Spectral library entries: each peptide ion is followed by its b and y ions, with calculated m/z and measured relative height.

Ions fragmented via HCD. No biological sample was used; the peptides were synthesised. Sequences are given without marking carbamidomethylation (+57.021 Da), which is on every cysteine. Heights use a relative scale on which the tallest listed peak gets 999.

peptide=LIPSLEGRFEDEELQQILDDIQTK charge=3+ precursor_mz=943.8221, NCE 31
#1 147.113 145 [y1]
#2 227.175 365 [b2]
#3 248.160 174 [y2]
#4 376.219 205 [y3]
#5 489.303 177 [y4]
#6 604.330 198 [y5]
#7 719.357 417 [y6]
#8 832.441 999 [y7]
#9 945.525 592 [y8]
#10 1073.584 467 [y9]
#11 1153.561 197 [y19^2+]
#12 1201.642 231 [y10]
#13 1302.145 763 [y22^2+]

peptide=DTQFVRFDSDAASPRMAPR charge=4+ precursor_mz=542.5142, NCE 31
#1 175.119 76 [y1]
#2 217.082 102 [b2]
#3 272.172 74 [y2]
#4 343.209 9 [y3]
#5 345.140 42 [b3]
#6 364.205 10 [y6^2+]
#7 407.721 21 [y7^2+]
#8 443.240 59 [y8^2+]
#9 474.249 9 [y4]
#10 478.758 291 [y9^2+]
#11 492.209 14 [b4]
#12 526.260 173 [y14^3+]
#13 536.272 123 [y10^2+]
#14 559.283 328 [y15^3+]
#15 579.788 189 [y11^2+]
#16 608.305 999 [y16^3+]
#17 637.301 66 [y12^2+]
#18 650.992 839 [y17^3+]
#19 684.674 27 [y18^3+]
#20 710.836 55 [y13^2+]
#21 727.403 41 [y6]

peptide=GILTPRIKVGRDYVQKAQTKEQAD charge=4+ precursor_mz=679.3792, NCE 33
#1 134.045 737 [y1]
#2 171.113 615 [b2]
#3 205.082 489 [y2]
#4 284.197 195 [b3]
#5 509.762 124 [y9^2+]
#6 609.032 117 [b16^3+]
#7 632.711 848 [b17^3+]
#8 653.901 256 [b12^2+]
#9 691.326 395 [y6]
#10 777.424 272 [y20^3+]
#11 784.967 427 [b14^2+]
#12 794.792 197 [b21^3+]
#13 811.107 175 [y21^3+]
#14 837.478 473 [b22^3+]
#15 848.801 999 [y22^3+]
#16 848.996 669 [b15^2+]
#17 861.157 138 [b23^3+]
#18 890.421 342 [y8]
#19 913.044 396 [b16^2+]

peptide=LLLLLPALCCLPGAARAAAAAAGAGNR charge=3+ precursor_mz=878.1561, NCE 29
#1 175.119 33 [y1]
#2 227.175 173 [b2]
#3 340.259 372 [b3]
#4 453.344 284 [b4]
#5 564.305 6 [y13^2+]
#6 566.428 63 [b5]
#7 616.316 12 [y7]
#8 628.334 8 [y15^2+]
#9 676.861 40 [y16^2+]
#10 733.403 14 [y17^2+]
#11 734.517 8 [b7]
#12 813.418 28 [y18^2+]
#13 893.433 64 [y19^2+]
#14 949.975 34 [y20^2+]
#15 985.494 27 [y21^2+]
#16 1034.020 999 [y22^2+]
#17 1090.562 136 [y23^2+]
#18 1147.104 47 [y24^2+]
#19 1203.646 30 [y25^2+]

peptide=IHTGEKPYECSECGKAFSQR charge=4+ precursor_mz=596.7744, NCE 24
#1 175.119 9 [y1]
#2 251.150 341 [b2]
#3 304.661 5 [y5^2+]
#4 352.198 49 [b3]
#5 368.709 8 [y6^2+]
#6 382.208 6 [b7^2+]
#7 390.210 15 [y3]
#8 397.219 7 [y7^2+]
#9 463.740 9 [b8^2+]
#10 477.235 33 [y8^2+]
#11 528.261 12 [b9^2+]
#12 537.278 32 [y4]
#13 538.262 10 [b5]
#14 541.756 4 [y9^2+]
#15 573.580 71 [y14^3+]
#16 585.272 24 [y10^2+]
#17 608.315 76 [y5]
#18 616.279 23 [y15^3+]
#19 616.607 27 [b16^3+]
#20 651.793 4 [b11^2+]
#21 659.293 6 [y16^3+]
#22 665.287 44 [y11^2+]
#23 665.629 5 [b17^3+]
#24 666.357 18 [b6]
#25 678.300 125 [y17^3+]
#26 711.982 999 [y18^3+]
#27 716.314 15 [b12^2+]
#28 729.809 28 [y12^2+]
#29 736.410 4 [y6]
#30 757.669 35 [y19^3+]
#31 793.432 8 [y7]
#32 796.329 8 [b13^2+]
#33 811.340 20 [y13^2+]
#34 824.840 10 [b14^2+]
#35 859.867 60 [y14^2+]
#36 888.888 6 [b15^2+]
#37 924.406 4 [b16^2+]
#38 926.473 3 [b8]

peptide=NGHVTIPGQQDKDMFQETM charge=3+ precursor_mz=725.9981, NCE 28
#1 150.058 696 [y1]
#2 251.106 785 [y2]
#3 309.131 280 [b3]
#4 380.149 76 [y3]
#5 408.199 307 [b4]
#6 452.735 46 [b9^2+]
#7 508.207 44 [y4]
#8 509.247 260 [b5]
#9 516.765 41 [b10^2+]
#10 622.331 999 [b6]
#11 695.839 221 [b13^2+]
#12 761.359 544 [b14^2+]
#13 776.405 69 [b8]
#14 834.894 361 [b15^2+]
#15 898.923 263 [b16^2+]
#16 904.464 66 [b9]
#17 963.444 298 [b17^2+]
#18 1013.968 60 [b18^2+]
#19 1032.522 44 [b10]
#20 1147.549 45 [b11]